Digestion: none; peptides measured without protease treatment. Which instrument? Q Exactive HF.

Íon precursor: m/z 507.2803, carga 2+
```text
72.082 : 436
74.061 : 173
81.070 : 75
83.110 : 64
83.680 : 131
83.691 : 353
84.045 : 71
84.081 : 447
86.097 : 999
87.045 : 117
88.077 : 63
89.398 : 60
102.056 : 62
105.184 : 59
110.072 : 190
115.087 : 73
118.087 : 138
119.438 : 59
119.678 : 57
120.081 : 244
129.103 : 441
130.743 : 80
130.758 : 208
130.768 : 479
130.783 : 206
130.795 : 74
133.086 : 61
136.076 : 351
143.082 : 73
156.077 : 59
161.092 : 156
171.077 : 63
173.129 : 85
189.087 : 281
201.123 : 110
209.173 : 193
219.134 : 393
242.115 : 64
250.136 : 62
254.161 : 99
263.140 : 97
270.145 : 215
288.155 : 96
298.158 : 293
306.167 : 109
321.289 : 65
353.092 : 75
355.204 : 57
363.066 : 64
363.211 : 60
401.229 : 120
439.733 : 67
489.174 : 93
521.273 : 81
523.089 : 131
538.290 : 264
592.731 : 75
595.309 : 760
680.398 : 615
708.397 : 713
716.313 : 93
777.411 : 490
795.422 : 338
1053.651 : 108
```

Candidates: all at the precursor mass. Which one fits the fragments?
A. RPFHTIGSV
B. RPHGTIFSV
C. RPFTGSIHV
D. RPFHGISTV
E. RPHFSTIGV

D. Matched b and y ion counts: 4 for A, 2 for B, 3 for C, 10 for D and 3 for E.

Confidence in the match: 0.99
Annotation: 118.087 is y1 | 219.134 is y2 | 306.167 is y3 | 254.161 is b2 | 401.229 is b3 | 538.290 is b4 | 595.309 is b5 | 298.158 is b5^2+ | 708.397 is b6 | 795.422 is b7 | 201.123 is y2-18 | 288.155 is y3-18 | 777.411 is b7-18 | 439.733 is b8-18^2+ | 680.398 is a6 | 161.092 is internal ST-28 | 171.077 is internal ST-18 | 189.087 is internal ST | 72.082 is imm V | 74.061 is imm T | 86.097 is imm L/I | 110.072 is imm H | 120.081 is imm F